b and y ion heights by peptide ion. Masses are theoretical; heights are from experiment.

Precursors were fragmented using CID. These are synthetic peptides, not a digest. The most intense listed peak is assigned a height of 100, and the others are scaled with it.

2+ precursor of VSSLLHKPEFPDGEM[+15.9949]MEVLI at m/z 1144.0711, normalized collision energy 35
* [1078.524,100.0] (b19(2+))
* [1021.982,85.4] (b18(2+))
* [972.448,34.6] (b17(2+))
* [1350.705,26.2] (b12)
* [765.462,17.9] (b7)
* [1522.680,17.6] (y13)
* [637.367,11.7] (b6)
* [991.557,10.4] (b9)
* [1650.775,8.0] (y14)
* [907.926,6.7] (b16(2+))
* [1296.585,4.9] (y11)
* [1536.769,4.8] (b14)
* [894.421,4.0] (y15(2+))
* [1051.021,3.9] (y18(2+))
* [842.406,2.8] (b15(2+))
* [1052.464,2.7] (y9)
* [1787.834,2.5] (y15)
* [1094.537,2.3] (y19(2+))
* [937.437,2.1] (y8)
* [1407.727,1.8] (b13)
* [1683.805,1.7] (b15)
* [950.963,1.6] (y16(2+))
* [768.888,1.4] (b14(2+))
* [500.308,1.3] (b5)
* [862.515,1.2] (b8)
* [1814.845,1.2] (b16)
* [1149.517,1.1] (y10)
* [1235.678,1.1] (b11)
* [473.297,0.8] (y4)
* [1943.888,0.8] (b17)
* [751.373,0.7] (y6)
* [880.415,0.6] (y7)
* [1425.628,0.6] (y12)
* [1900.918,0.6] (y16)
* [604.337,0.3] (y5)
* [618.343,0.2] (b11(2+))
* [344.254,0.1] (y3)
* [704.367,0.1] (b13(2+))
* [387.224,0.1] (b4)
* [1138.625,0.1] (b10)

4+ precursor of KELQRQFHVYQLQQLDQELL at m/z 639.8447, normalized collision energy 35
* [810.092,100.0] (y19(3+))
* [809.092,62.4] (b19(3+))
* [686.697,6.0] (y16(3+))
* [609.660,5.5] (b14(3+))
* [685.697,3.9] (b16(3+))
* [858.457,2.7] (y7)
* [767.078,2.7] (y18(3+))
* [617.314,2.6] (y5)
* [524.288,2.1] (b12(3+))
* [245.186,1.9] (y2)
* [730.398,1.8] (y6)
* [486.593,1.8] (b11(3+))
* [849.957,1.6] (b13(2+))
* [583.825,1.3] (b9(2+))
* [1028.042,1.3] (b16(2+))
* [785.928,1.2] (b12(2+))
* [502.287,0.8] (y4)
* [913.987,0.8] (b14(2+))
* [1156.593,0.6] (b18(2+))
* [258.145,0.5] (b2)
* [374.229,0.5] (y3)
* [356.530,0.4] (b8(3+))
* [371.229,0.4] (b3)
* [813.928,0.4] (y13(2+))
* [986.515,0.4] (y8)
* [887.462,0.4] (y14(2+))
* [534.291,0.4] (b8(2+))
* [665.357,0.4] (b10(2+))
* [970.529,0.4] (b15(2+))
* [783.447,0.3] (b6)
* [655.389,0.3] (b5)
* [1093.571,0.2] (y17(2+))
* [951.491,0.2] (y15(2+))
* [930.516,0.2] (b7)
* [1092.071,0.2] (b17(2+))
* [499.287,0.2] (b4)
* [392.227,0.1] (b6(2+))
* [389.552,0.1] (b9(3+))
* [1067.574,0.1] (b8)
* [1099.599,0.1] (y9)
* [328.198,0.1] (b5(2+))
* [1166.643,0.1] (b9)
* [219.134,0.1] (b5(3+))
* [1029.542,0.1] (y16(2+))
* [250.147,0.1] (b4(2+))
* [1227.658,0.1] (y10)
* [1214.635,0.1] (y19(2+))
* [186.118,0.1] (b3(2+))
* [1213.135,0.1] (b19(2+))
* [1390.721,0.1] (y11)

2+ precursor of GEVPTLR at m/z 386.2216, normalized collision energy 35
* [486.303,100.0] (y4)
* [286.140,48.6] (b3)
* [585.372,19.8] (y5)
* [293.190,15.7] (y5(2+))
* [187.071,15.1] (b2)
* [243.655,3.6] (y4(2+))
* [175.119,1.2] (y1)
* [288.203,1.0] (y2)
* [597.324,0.6] (b6)
* [484.240,0.4] (b5)

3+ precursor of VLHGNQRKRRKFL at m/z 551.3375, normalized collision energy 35
* [720.426,100.0] (y11(2+))
* [651.897,65.6] (y10(2+))
* [545.323,38.2] (b9(2+))
* [350.219,17.6] (b3)
* [502.335,15.0] (y7(2+))
* [623.374,11.5] (b10(2+))
* [623.386,11.5] (y9(2+))
* [424.285,6.6] (y6(2+))
* [776.968,5.5] (y12(2+))
* [213.160,5.1] (b2)
* [566.365,4.6] (y8(2+))
* [407.240,4.6] (b4)
* [407.265,4.6] (y3)
* [521.283,4.5] (b5)
* [279.170,3.8] (y2)
* [805.443,2.9] (b7)
* [360.237,2.0] (y5(2+))
* [719.468,1.9] (y5)
* [563.366,1.9] (y4)
* [325.174,1.5] (b6(2+))
* [403.225,1.0] (b7(2+))

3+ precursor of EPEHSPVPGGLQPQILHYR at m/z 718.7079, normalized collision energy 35
* [926.521,100.0] (y7)
* [689.883,80.8] (y12(2+))
* [463.764,59.9] (y7(2+))
* [787.944,58.7] (y14(2+))
* [831.460,31.1] (y15(2+))
* [701.409,27.4] (y5)
* [899.989,22.6] (y16(2+))
* [475.241,21.3] (y3)
* [588.325,17.5] (y4)
* [338.182,10.3] (y2)
* [614.801,9.4] (b12(2+))
* [1054.579,7.4] (y8)
* [527.793,6.2] (y8(2+))
* [339.148,6.1] (b6(2+))
* [776.357,5.3] (b7)
* [829.468,5.1] (y6)
* [612.846,4.8] (y10(2+))
* [840.441,4.2] (b16(2+))
* [1228.596,3.9] (b12)
* [580.236,3.6] (b5)
* [584.335,3.4] (y9(2+))
* [1100.537,2.7] (b11)
* [990.502,2.6] (b18(2+))
* [964.510,2.5] (y17(2+))
* [493.204,2.4] (b4)
* [663.328,2.0] (b13(2+))
* [494.230,1.9] (b10(2+))
* [908.971,1.9] (b17(2+))
* [677.289,1.8] (b6)
* [987.453,1.5] (b10)
* [415.238,1.3] (y6(2+))
* [465.719,1.2] (b9(2+))
* [783.899,1.1] (b15(2+))
* [351.208,1.1] (y5(2+))
* [356.145,1.0] (b3)
* [873.410,1.0] (b8)
* [388.682,1.0] (b7(2+))
* [1281.706,1.0] (y11)
* [1167.663,0.9] (y9)
* [238.124,0.8] (y3(2+))
* [437.209,0.6] (b8(2+))
* [739.417,0.6] (y13(2+))
* [727.357,0.5] (b14(2+))
* [227.103,0.5] (b2)
* [1378.759,0.5] (y12)
* [1325.648,0.4] (b13)
* [247.106,0.2] (b4(2+))
* [1224.685,0.2] (y10)
* [1661.912,0.1] (y15)
* [1679.875,0.1] (b16)

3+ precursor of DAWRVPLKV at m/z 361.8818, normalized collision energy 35
* [449.287,100.0] (y7(2+))
* [456.318,44.1] (y4)
* [314.664,28.5] (b5(2+))
* [187.071,16.6] (b2)
* [228.663,14.4] (y4(2+))
* [529.252,8.5] (b4)
* [265.130,8.2] (b4(2+))
* [356.247,6.4] (y6(2+))
* [628.320,4.2] (b5)
* [278.197,1.3] (y5(2+))
* [483.780,1.3] (b8(2+))
* [246.181,1.0] (y2)
* [555.386,0.9] (y5)
* [118.086,0.7] (y1)
* [373.151,0.6] (b3)
* [838.457,0.1] (b7)
* [180.136,0.1] (y3(2+))

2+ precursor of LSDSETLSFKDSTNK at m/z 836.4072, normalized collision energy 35
* [926.458,100.0] (y8)
* [678.836,76.8] (y12(2+))
* [1223.579,56.2] (b11)
* [736.349,45.7] (y13(2+))
* [1039.542,45.7] (y9)
* [1140.589,40.6] (y10)
* [449.235,35.4] (y4)
* [564.262,35.2] (y5)
* [779.865,33.2] (y14(2+))
* [692.357,29.6] (y6)
* [746.357,19.2] (b7)
* [633.273,14.7] (b6)
* [763.354,12.2] (b14(2+))
* [1269.632,10.0] (y11)
* [570.798,9.4] (y10(2+))
* [532.225,8.3] (b5)
* [362.203,7.5] (y3)
* [1411.659,6.8] (b13)
* [261.156,6.8] (y2)
* [1525.702,6.8] (b14)
* [612.293,6.1] (b11(2+))
* [1310.611,5.6] (b12)
* [1471.691,5.5] (y13)
* [520.275,5.0] (y9(2+))
* [1356.664,4.6] (y12)
* [980.457,4.3] (b9)
* [635.320,3.8] (y11(2+))
* [1108.552,3.2] (b10)
* [420.217,3.1] (y7(2+))
* [403.182,2.5] (b4)
* [839.426,1.1] (y7)
* [316.150,1.1] (b3)

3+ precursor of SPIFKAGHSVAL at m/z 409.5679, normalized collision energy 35
* [548.301,100.0] (b11(2+))
* [521.806,19.2] (y10(2+))
* [512.782,18.0] (b10(2+))
* [132.102,6.9] (y1)
* [203.139,5.2] (y2)
* [465.264,4.5] (y9(2+))
* [570.332,3.5] (y11(2+))
* [185.092,2.8] (b2)
* [298.176,1.9] (b3)
* [445.245,1.2] (b4)
* [463.248,0.8] (b9(2+))
* [327.682,0.6] (y7(2+))
* [654.357,0.5] (y7)
* [322.692,0.4] (b6(2+))
* [389.239,0.3] (y4)
* [583.320,0.3] (y6)
* [287.173,0.3] (b5(2+))
* [419.732,0.2] (b8(2+))
* [573.340,0.2] (b5)
* [782.452,0.2] (y8)
* [644.377,0.1] (b6)
* [302.207,0.1] (y3)
* [526.298,0.1] (y5)
* [838.457,0.1] (b8)
* [929.520,0.1] (y9)
* [701.398,0.1] (b7)
* [292.164,0.1] (y6(2+))
* [925.489,0.1] (b9)

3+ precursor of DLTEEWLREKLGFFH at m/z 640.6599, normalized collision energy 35
* [846.431,100.0] (y13(2+))
* [795.907,25.7] (y12(2+))
* [620.319,10.3] (y5)
* [666.864,9.8] (y10(2+))
* [731.385,9.0] (y11(2+))
* [882.951,5.8] (b14(2+))
* [507.235,5.5] (y4)
* [573.825,5.4] (y9(2+))
* [517.283,4.5] (y8(2+))
* [707.372,4.1] (b11(2+))
* [229.118,2.9] (b2)
* [588.251,2.6] (b5)
* [1043.516,2.3] (b8)
* [1172.558,2.1] (b9)
* [303.145,2.0] (y2)
* [330.166,1.7] (b3)
* [774.330,1.6] (b6)
* [887.415,1.6] (b7)
* [877.457,1.2] (y7)
* [374.711,1.2] (y6(2+))
* [748.414,1.1] (y6)
* [586.783,1.0] (b9(2+))
* [809.417,0.9] (b13(2+))
* [450.214,0.8] (y3)
* [459.209,0.8] (b4)
* [735.883,0.7] (b12(2+))
* [254.121,0.5] (y4(2+))
* [650.830,0.5] (b10(2+))
* [1300.653,0.5] (b10)
* [439.232,0.4] (y7(2+))
* [522.261,0.3] (b8(2+))
* [1033.558,0.3] (y8)
* [1146.642,0.1] (y9)
* [310.663,0.1] (y5(2+))
* [1332.721,0.1] (y10)